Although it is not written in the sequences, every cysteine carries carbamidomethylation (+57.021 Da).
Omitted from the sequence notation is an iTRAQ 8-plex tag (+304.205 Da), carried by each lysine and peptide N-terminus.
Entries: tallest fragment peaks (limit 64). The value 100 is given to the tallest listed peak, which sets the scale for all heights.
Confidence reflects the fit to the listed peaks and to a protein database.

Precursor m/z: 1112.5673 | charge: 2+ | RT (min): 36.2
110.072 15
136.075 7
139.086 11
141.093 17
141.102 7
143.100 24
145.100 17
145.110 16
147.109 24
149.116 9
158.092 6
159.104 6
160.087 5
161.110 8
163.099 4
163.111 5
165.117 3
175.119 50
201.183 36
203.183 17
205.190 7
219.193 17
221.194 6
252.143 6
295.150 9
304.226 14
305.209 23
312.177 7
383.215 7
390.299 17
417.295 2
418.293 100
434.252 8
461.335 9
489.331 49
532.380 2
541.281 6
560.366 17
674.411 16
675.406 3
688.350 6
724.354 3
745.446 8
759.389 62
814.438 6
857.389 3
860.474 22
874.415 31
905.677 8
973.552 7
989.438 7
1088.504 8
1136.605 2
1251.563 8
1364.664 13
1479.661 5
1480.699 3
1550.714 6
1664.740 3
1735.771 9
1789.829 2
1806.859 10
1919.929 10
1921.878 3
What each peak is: 110.07 -> immonium H | 136.08 -> immonium Y | 158.09 -> y(1)-NH3 | 175.12 -> y(1) | 295.15 -> y(2)-NH3 | 305.21 -> intact tag | 312.18 -> y(2) | 383.22 -> y(3) | 390.30 -> a(1) | 418.29 -> b(1) | 461.34 -> a(2) | 489.33 -> b(2) | 532.38 -> a(3) | 541.28 -> y(5) | 560.37 -> b(3) | 674.41 -> b(4) | 688.35 -> y(6) | 745.45 -> b(5) | 759.39 -> y(7) | 857.39 -> y(8)-NH3 | 860.47 -> b(6) | 874.42 -> y(8) | 973.55 -> b(7) | 989.44 -> y(9) | 1088.50 -> y(10) | 1136.61 -> b(8) | 1251.56 -> y(11) | 1364.66 -> y(12) | 1479.66 -> y(13) | 1550.71 -> y(14) | 1664.74 -> y(15) | 1735.77 -> y(16) | 1789.83 -> y(17)-NH3 | 1806.86 -> y(17)
Peptide call: LAANADLYVN[+0.9840]DAFGTAHR
Assignment confidence: very strong
Next best: none in contention
Modifications: deamidation on N10
Monoisotopic mass: 2223.1227 Da
Protein match: Phosphoglycerate kinase (pgk, B0JT86)
Position in protein: 139-156
Taxon: Microcystis aeruginosa

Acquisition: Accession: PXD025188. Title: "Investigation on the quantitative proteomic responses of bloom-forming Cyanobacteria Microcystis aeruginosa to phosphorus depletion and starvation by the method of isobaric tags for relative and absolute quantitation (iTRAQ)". The sample under study is from Microcystis aeruginosa. Conditions of this sample: strain: FACHB-905; material: cells; medium: BG-11 with varied phosphorus; time: 7 days; mixed conditions: phosphorus 5.4 mg/L (2 replicates), 0.054 mg/L (3 replicates), 0 mg/L (3 replicates); fraction: SCX fraction 10. Proteolytic enzyme: trypsin. MS/MS on Q Exactive HF, fragmentation by HCD.